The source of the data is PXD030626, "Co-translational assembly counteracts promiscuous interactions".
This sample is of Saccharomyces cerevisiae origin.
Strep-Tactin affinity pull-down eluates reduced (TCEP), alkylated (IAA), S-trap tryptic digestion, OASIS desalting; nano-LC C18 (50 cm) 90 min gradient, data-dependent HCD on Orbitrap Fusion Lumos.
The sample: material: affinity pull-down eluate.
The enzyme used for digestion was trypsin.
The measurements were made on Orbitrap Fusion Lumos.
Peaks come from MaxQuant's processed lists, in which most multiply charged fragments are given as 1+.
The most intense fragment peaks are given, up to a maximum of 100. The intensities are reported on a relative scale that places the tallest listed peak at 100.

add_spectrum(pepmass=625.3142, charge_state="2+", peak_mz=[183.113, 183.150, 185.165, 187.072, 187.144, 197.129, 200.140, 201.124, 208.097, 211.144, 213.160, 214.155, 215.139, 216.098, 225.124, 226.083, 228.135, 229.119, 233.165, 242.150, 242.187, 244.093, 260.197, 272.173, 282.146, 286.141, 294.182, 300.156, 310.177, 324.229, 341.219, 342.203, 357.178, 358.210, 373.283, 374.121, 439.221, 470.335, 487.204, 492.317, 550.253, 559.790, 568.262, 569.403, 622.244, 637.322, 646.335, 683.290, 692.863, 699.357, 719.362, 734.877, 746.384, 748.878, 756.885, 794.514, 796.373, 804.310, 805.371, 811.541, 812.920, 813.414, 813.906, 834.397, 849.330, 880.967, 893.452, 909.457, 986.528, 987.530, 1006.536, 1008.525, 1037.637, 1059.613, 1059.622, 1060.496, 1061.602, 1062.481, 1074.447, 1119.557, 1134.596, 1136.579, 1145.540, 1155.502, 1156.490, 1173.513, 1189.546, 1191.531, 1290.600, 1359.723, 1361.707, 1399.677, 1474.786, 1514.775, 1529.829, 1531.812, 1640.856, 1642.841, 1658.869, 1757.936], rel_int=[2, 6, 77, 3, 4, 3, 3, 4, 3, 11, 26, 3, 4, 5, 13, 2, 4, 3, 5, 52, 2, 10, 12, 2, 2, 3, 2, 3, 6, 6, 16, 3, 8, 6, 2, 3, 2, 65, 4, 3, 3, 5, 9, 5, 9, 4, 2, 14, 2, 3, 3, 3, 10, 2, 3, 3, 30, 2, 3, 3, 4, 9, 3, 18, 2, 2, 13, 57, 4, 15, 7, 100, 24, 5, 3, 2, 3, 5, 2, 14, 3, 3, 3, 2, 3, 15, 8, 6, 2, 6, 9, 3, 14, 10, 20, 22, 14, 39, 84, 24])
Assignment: NELFGPSFPNK - fairly confident, 90%
Modified residues: none
Molecular formula: C58H84N14O17
Monoisotopic mass: 1248.6139 Da
Mass error: -0.0 ppm
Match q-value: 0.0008
Protein's organism: Saccharomyces cerevisiae
Residues whose order the peaks leave open: N1-E2, G5-F8, P9-K11
Fragment matches: 216.098 (a2), 226.083 (b2-H2O), 244.093 (b2), 357.178 (b3), 358.210 (y3), 746.384 (y7), 893.452 (y8), 1006.536 (y9)